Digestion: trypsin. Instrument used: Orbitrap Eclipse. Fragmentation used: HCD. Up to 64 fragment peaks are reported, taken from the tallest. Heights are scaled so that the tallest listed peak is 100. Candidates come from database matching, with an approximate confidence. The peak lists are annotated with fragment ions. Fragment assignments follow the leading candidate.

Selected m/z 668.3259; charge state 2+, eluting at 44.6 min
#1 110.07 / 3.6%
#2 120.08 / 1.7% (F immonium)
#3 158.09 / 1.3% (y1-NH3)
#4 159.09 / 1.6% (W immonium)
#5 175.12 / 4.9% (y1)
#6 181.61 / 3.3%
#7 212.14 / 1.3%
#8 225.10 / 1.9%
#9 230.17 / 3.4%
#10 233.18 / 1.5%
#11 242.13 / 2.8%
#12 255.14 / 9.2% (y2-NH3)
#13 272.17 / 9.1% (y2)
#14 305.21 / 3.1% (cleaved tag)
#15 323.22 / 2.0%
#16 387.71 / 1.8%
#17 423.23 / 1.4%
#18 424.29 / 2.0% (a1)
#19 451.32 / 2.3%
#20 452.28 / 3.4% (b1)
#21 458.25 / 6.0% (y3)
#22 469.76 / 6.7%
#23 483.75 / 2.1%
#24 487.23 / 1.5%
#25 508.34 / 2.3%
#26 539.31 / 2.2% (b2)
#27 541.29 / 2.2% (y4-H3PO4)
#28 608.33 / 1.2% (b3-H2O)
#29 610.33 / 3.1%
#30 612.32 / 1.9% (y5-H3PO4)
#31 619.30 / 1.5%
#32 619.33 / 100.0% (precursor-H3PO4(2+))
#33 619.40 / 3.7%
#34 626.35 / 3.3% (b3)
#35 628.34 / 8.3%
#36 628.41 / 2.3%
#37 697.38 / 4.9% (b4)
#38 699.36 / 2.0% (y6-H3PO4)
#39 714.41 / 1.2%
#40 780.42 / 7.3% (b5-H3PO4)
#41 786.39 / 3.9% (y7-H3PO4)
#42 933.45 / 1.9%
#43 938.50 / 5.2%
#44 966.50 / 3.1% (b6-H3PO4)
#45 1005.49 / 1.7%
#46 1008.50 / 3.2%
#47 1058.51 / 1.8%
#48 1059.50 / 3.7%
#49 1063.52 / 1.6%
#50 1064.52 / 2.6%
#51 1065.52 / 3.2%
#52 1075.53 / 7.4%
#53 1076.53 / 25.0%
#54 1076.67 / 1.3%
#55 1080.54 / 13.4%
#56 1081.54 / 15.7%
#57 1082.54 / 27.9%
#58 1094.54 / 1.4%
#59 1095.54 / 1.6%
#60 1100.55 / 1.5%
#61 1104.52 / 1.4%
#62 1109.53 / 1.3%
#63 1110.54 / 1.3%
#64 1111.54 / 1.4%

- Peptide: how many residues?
  8 residues in total.

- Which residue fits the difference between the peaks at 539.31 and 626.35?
  The spacing comes out at 87.04. That corresponds to serine (S), residue mass 87.03.

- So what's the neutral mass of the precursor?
  The neutral mass is 1334.637 Da, from (m/z − 1.00728) × 2.

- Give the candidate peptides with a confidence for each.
  1. (tmtpro)-FSSAT(ph)WPR - 99%

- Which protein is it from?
  Microtubule-actin cross-linking factor 1, isoforms 6/7 (MACF1, O94854), residues 254 to 261.

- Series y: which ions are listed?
  y1, y2 and y3.

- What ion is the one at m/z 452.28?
  The ion at m/z 452.28 is b1, corresponding to the first residue (F), charge 1+.